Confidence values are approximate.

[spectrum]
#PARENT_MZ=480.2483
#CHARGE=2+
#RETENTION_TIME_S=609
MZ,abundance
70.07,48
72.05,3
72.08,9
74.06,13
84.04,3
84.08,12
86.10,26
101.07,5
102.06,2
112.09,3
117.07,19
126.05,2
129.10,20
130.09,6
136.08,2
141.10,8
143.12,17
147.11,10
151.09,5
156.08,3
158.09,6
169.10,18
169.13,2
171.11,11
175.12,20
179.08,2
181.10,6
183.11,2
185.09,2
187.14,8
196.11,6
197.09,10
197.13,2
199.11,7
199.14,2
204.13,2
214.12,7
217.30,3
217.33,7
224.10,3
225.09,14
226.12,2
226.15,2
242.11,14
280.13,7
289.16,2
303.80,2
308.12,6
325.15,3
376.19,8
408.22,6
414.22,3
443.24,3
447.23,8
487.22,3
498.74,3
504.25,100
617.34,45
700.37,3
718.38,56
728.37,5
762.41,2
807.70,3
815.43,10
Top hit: [Carbamidomethyl]-SPTLGASNR (fair, 80%); else anything else (speculative, 20%)
Observed mass: 958.482 Da
Matched peaks: 175.12 y1 +R, 289.16 y2 +N, 376.19 y3 +S, 447.23 y4 +A, 504.25 y5 +G, 617.34 y6 +L, 718.38 y7 +T, 815.43 y8 +P, 408.22 y8²⁺, 242.11 b2 +[Carbamidomethyl]-SP, 158.09 y1-NH3, 487.22 y5-NH3, 700.37 y7-H2O, 325.15 b3-H2O, 117.07 a1, 214.12 a2, 143.12 internal LG-CO, 171.11 internal LG, 181.10 internal PT-H2O, 199.11 internal PT, 70.07 Imm-P, 74.06 Imm-T, 86.10 Imm-L/I, 112.09 Imm-R-NH3

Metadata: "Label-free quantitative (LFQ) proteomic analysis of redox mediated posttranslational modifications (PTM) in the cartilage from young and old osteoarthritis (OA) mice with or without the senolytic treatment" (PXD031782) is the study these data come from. The sample was prepared from Mus musculus. Proteins were proteolysed with trypsin. Acquisition was done on Q Exactive HF.